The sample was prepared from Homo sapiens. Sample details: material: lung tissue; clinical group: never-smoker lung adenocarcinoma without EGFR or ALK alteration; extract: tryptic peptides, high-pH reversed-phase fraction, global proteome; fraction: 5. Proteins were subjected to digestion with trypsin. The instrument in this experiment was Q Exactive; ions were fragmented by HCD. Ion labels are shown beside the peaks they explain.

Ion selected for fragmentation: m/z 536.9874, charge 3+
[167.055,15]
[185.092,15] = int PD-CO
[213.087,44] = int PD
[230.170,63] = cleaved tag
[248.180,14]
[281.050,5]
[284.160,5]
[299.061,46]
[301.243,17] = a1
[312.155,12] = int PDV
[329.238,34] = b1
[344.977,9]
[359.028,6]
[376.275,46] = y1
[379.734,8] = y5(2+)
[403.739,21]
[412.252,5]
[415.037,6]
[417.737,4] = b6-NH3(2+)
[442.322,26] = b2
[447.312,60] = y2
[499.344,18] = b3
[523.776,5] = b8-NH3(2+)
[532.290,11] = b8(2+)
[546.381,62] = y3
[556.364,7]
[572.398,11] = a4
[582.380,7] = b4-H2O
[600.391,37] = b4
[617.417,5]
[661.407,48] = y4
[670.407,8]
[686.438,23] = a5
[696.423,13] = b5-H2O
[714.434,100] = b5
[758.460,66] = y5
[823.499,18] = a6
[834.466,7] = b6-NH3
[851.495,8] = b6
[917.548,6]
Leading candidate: [+229.1629]-VLGTNHPDVAK[+229.1629]
Posterior probability: 99%
PTMs: a TMT 6/10/11-plex tag on the N-terminus and a TMT 6/10/11-plex tag on K11
Formula: C66[13C]8H123N17[15N]2O20
Theoretical neutral mass: 1607.9401 Da
Intensity explained: 83%
Cleavages seen: 10 of 10
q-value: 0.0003
Protein match: Kinesin light chain 4 (KLC4, Q9NSK0)
Taxon: Homo sapiens
Observed mass: 1607.940 Da